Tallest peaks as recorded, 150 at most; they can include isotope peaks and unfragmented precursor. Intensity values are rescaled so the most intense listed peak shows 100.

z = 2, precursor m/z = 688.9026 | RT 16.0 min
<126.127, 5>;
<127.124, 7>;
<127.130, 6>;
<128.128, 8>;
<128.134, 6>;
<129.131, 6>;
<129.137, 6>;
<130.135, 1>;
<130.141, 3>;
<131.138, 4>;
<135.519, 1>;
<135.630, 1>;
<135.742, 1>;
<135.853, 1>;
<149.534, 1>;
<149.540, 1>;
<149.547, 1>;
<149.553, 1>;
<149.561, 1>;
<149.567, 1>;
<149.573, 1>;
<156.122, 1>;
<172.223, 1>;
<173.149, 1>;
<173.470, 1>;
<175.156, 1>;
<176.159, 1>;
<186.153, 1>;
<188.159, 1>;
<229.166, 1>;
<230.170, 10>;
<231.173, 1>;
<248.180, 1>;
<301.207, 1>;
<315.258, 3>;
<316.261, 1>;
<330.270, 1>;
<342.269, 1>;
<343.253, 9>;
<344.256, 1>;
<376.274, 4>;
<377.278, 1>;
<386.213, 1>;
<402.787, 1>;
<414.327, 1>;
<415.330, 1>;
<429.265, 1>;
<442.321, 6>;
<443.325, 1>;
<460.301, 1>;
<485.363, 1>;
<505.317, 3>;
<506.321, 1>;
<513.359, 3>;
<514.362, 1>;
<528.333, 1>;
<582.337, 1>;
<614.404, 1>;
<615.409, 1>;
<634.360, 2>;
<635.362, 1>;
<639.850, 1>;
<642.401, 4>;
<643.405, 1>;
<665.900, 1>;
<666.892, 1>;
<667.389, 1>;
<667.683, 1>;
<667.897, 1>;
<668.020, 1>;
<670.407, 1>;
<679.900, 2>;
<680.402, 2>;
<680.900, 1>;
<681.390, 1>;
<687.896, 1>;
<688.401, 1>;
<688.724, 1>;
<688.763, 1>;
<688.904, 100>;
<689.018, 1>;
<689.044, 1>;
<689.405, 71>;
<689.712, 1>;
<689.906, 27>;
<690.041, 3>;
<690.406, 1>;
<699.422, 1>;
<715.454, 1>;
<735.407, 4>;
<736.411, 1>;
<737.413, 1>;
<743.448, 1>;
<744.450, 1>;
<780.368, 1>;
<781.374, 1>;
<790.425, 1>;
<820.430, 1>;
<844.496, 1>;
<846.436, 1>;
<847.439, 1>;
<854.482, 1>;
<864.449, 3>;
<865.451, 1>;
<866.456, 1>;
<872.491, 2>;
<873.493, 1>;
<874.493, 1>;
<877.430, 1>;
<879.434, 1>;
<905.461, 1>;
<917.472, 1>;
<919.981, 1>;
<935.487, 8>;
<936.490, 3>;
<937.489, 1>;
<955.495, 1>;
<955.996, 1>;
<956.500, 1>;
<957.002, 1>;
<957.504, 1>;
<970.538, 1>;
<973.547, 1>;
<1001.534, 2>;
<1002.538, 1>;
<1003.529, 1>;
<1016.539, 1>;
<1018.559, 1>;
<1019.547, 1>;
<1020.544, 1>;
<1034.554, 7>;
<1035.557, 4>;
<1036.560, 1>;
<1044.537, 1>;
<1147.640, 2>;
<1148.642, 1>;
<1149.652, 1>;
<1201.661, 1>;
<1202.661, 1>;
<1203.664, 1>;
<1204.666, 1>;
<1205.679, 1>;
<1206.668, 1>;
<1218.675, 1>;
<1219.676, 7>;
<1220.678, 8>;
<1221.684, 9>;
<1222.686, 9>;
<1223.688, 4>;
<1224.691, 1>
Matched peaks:
376.274 y_1
505.317 y_2
634.360 y_3
735.407 y_4
864.449 y_5
935.487 y_6
1034.554 y_7
343.253 b_1
442.321 b_2
513.359 b_3
642.401 b_4
743.448 b_5
872.491 b_6
1001.534 b_7
846.436 y_5-H2O
917.472 y_6-H2O
1016.539 y_7-H2O
854.482 b_6-H2O
315.258 a_1
414.327 a_2
485.363 a_3
614.404 a_4
715.454 a_5
844.496 a_6
679.900 precursor-H2O++
688.904 precursor++
230.170 intact tag
126.127 tag reporter
127.124 tag reporter
127.130 tag reporter
128.128 tag reporter
128.134 tag reporter
129.131 tag reporter
129.137 tag reporter
130.135 tag reporter
130.141 tag reporter
131.138 tag reporter
231.173 intact tag 13C
316.261 a_1 13C
344.256 b_1 13C
377.278 y_1 13C
415.330 a_2 13C
443.325 b_2 13C
506.321 y_2 13C
514.362 b_3 13C
615.409 a_4 13C
635.362 y_3 13C
643.405 b_4 13C
680.402 precursor-H2O++ 13C
680.900 precursor-H2O++ 13C2
689.405 precursor++ 13C
689.906 precursor++ 13C2
690.406 precursor++ 13C3
736.411 y_4 13C
737.413 y_4 13C2
744.450 b_5 13C
847.439 y_5-H2O 13C
865.451 y_5 13C
866.456 y_5 13C2
873.493 b_6 13C
874.493 b_6 13C2
936.490 y_6 13C
937.489 y_6 13C2
1002.538 b_7 13C
1035.557 y_7 13C
1036.560 y_7 13C2
Peptide: [TMT6plex]-LVAETEEK[TMT6plex] (prob. 0.99)
Formula: C55[13C]8H107N11[15N]2O20
Share of listed intensity explained: 82%
Protein: Uncharacterized protein (CTHT_0029880, G0S8H3)
Position in protein: 590-597
Stretches of unproven order: none

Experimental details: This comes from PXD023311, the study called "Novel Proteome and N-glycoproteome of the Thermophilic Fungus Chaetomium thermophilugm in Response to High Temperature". Organism of origin: Thermochaetoides thermophila. Recorded for this sample: strain: CGMCC 3.17990; material: mycelium; medium: CCM medium; time: 3 days growth; temperature: 30, 50 and 55 °C mixed in one TMT set; fraction: 4. Digestion of the proteins employed trypsin. Spectra were recorded on Q Exactive Plus using HCD fragmentation.